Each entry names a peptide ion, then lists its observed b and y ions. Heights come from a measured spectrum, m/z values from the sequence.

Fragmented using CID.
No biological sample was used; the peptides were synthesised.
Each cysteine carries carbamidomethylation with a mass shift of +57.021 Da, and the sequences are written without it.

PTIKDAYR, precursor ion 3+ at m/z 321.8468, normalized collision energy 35
169.595	2	y2^2
175.119	19	y1
199.108	17	b2
205.113	1	y3^2
220.647	6	b4^2
262.627	5	y4^2
278.160	30	b5^2
312.192	9	b3
313.679	12	b6^2
326.674	17	y5^2
338.182	26	y2
383.216	37	y6^2
395.211	1	b7^2
409.219	37	y3
433.740	100	y7^2
440.287	10	b4
524.246	32	y4
652.341	8	y5

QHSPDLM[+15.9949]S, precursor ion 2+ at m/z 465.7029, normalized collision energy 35
253.085	9	y2
266.125	2	b2
353.157	1	b3
366.169	5	y3
401.674	1	y7^2
413.182	100	b7^2
565.237	4	b5
578.249	2	y5
678.321	13	b6
825.356	3	b7

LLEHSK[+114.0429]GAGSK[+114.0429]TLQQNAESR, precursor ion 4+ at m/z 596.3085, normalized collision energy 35
227.175	6	b2
262.151	13	y2
288.640	1	y5^2
352.670	3	y6^2
356.218	2	b3
391.194	17	y3
411.727	17	b6^2
416.699	4	y7^2
440.238	4	b7^2
462.231	22	y4
473.241	2	y8^2
475.756	27	b8^2
478.243	1	y12^3
479.920	1	b12^3
493.277	5	b4
501.922	2	y13^3
504.267	4	b9^2
517.614	11	b13^3
520.929	2	y14^3
523.765	7	y9^2
547.783	5	b10^2
560.301	13	b14^3
576.274	30	y5
580.309	5	b5
602.987	2	b15^3
630.652	6	y16^3
641.001	11	b16^3
644.834	5	y10^2
664.680	18	b17^3
668.852	7	b11^2
676.339	6	y17^3
688.350	10	y11^2
704.332	23	y6
707.694	20	b18^3
716.861	32	y12^2
719.353	1	y18^3
719.376	100	b12^2
752.379	8	y13^2
757.047	29	y19^3
775.918	12	b13^2
780.890	19	y14^2
822.447	4	b6
832.391	8	y7
839.947	15	b14^2
879.468	1	b7
903.977	4	b15^2
945.475	4	y8
950.505	2	b8
1046.522	1	y9